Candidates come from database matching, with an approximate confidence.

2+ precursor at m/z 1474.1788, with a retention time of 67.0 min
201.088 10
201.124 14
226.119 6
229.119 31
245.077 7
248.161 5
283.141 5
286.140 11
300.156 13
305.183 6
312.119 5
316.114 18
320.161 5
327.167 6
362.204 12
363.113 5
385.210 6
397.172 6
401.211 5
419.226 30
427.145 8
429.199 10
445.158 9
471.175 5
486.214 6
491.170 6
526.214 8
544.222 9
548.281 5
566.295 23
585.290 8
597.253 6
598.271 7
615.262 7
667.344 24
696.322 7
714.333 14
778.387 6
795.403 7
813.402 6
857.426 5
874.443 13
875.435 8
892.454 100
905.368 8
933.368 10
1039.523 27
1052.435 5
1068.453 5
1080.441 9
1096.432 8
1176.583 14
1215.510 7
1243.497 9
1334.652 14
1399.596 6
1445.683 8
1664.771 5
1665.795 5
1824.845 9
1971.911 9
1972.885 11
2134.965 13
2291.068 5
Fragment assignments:
- int. EA, 201.088
- a2, 201.124
- int. PQ, 226.119
- b2, 229.119
- int. ED, 245.077
- y2, 248.161
- int. DLG, 286.140
- b3, 300.156
- y3, 305.183
- int. AED, 316.114
- int. GVY, 320.161
- int. PQT, 327.167
- y4, 362.204
- int. DLGV, 385.210
- y5, 419.226
- b4, 429.199
- int. EAED, 445.158
- b5-H2O, 526.214
- b5, 544.222
- y6-H2O, 548.281
- y6, 566.295
- y7, 667.344
- b7-H2O, 696.322
- b7, 714.333
- y8, 795.403
- b8, 813.402
- y9-H2O, 874.443
- y9-NH3, 875.435
- y9, 892.454
- y10, 1039.523
- y11, 1176.583
- y13, 1334.652
- y14-NH3, 1445.683
- y18, 2134.965
Peptide: VEAEDLGVYYC(+57.02)WQGTHFPQTFGGGTK
Reliability: confident, 99%
Calculated monoisotopic mass: 2946.3283 Da; Intensity explained: 71%

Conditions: The protease here was trypsin. Fragmentation by HCD; spectra measured on Q Exactive.